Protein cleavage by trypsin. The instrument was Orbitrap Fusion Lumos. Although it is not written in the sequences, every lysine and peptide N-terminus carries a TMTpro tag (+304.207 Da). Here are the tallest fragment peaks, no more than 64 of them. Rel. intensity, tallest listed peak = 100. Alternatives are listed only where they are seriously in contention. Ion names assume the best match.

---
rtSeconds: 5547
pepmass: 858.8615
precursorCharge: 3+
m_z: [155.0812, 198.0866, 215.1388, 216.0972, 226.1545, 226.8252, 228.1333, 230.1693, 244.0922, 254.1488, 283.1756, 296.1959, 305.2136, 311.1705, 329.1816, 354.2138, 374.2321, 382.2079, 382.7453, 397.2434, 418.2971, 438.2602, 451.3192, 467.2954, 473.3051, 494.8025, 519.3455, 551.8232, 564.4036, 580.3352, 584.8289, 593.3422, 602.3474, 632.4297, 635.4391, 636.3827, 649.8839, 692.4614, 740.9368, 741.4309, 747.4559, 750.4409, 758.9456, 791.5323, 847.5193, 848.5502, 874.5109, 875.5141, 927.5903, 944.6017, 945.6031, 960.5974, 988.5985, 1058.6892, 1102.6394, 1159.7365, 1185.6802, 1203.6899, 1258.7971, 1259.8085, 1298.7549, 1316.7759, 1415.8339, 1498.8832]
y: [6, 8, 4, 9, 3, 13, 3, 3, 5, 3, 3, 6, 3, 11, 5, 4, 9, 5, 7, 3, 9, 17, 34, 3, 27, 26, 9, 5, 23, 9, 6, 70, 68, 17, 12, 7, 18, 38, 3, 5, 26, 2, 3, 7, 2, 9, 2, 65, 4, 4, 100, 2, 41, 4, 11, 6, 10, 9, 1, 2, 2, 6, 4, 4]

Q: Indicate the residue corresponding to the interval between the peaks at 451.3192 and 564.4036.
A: Difference 113.0844, in line with leucine or isoleucine (L/I) (residue mass 113.0841).

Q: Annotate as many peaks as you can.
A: 451.3192 y1, 564.4036 y2, 635.4391 y3, 692.4614 y4, 791.5323 y5, 848.5502 y6, 945.6031 y7, 473.3051 y7++, 1058.6892 y8, 1159.7365 y9, 1258.7971 y10, 418.2971 b1, 519.3455 b2, 632.4297 b3, 747.4559 b4, 875.5141 b5, 988.5985 b6, 1102.6394 b7, 1203.6899 b8, 1316.7759 b9, 1415.8339 b10, 1185.6802 b8-H2O, 1298.7549 b9-H2O, 1498.8832 b11-H2O, 847.5193 a5, 960.5974 a6, 155.0812 internal PG, 198.0866 internal NT-H2O, 215.1388 internal TL, 216.0972 internal NT, 228.1333 internal IN, 244.0922 internal DQ, 254.1488 internal PGV, 311.1705 internal PGVG, 329.1816 internal INT, 382.2079 internal PGVGA, 305.2136 intact tag, 1259.8085 y10 13C

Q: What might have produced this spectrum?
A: LTLDQINTLVTLPGVGALK
Probability correct: 99%

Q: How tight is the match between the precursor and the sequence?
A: That is an error of -1.0 ppm, since the calculated m/z is 858.8624.

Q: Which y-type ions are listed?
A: y1, y2, y3, y4, y5, y6, y7, y8, y9 and y10.

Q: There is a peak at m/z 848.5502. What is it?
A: The signal at m/z 848.5502 corresponds to y6, namely the last 6 residues (GVGALK), charge 1+.